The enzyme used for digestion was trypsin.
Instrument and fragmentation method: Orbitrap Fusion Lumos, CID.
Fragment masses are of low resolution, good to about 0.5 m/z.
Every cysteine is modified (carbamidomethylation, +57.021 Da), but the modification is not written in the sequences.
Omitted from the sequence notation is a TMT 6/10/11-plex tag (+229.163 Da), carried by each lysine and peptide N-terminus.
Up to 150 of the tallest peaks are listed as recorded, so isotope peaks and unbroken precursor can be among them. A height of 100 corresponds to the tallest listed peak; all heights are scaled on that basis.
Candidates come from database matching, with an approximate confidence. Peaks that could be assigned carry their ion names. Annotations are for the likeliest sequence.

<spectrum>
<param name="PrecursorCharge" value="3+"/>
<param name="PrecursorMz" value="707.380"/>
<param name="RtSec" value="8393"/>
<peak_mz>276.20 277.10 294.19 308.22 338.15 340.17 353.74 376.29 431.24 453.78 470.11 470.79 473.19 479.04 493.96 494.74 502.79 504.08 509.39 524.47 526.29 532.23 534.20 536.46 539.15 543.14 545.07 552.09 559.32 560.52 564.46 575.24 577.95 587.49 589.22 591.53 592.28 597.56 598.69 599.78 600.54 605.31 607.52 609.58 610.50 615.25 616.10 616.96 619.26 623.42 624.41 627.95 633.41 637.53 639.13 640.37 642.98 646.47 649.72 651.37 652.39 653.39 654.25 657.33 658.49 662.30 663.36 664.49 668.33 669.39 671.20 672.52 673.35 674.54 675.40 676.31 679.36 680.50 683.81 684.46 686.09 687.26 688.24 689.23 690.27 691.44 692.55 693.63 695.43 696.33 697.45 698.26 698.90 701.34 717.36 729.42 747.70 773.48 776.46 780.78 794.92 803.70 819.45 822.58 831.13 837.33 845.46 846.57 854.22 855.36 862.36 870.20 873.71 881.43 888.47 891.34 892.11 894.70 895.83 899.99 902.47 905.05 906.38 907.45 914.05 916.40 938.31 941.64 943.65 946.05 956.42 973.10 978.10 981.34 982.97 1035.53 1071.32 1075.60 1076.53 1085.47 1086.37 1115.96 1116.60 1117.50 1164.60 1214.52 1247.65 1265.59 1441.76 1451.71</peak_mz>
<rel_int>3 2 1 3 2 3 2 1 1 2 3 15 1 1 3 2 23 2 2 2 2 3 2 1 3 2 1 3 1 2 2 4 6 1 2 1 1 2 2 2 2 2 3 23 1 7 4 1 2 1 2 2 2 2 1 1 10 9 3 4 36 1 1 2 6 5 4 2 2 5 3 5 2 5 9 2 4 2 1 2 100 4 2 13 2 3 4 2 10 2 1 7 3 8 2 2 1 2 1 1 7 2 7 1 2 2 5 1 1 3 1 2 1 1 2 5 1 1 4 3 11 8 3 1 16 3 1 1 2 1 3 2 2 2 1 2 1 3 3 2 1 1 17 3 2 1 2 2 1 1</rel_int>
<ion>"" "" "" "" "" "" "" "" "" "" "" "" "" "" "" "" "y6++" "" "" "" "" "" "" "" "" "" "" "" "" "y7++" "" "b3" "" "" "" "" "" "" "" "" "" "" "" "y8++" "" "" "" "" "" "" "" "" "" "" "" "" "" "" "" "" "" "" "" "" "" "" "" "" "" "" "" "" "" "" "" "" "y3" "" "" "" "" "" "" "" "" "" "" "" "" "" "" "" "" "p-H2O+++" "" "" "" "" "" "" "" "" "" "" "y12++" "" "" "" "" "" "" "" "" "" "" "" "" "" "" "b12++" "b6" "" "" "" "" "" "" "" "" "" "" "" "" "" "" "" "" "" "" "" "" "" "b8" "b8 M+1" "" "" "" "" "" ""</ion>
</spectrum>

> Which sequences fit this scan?
* ETDIVDVDIPDKM[Oxidation]R [0.99]

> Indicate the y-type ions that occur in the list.
y3, y6, y7, y8 and y12.

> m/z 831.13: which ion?
Peak at m/z 831.13, assigned y12++: the last 12 residues (DIVDVDIPDKMR), charge 2+.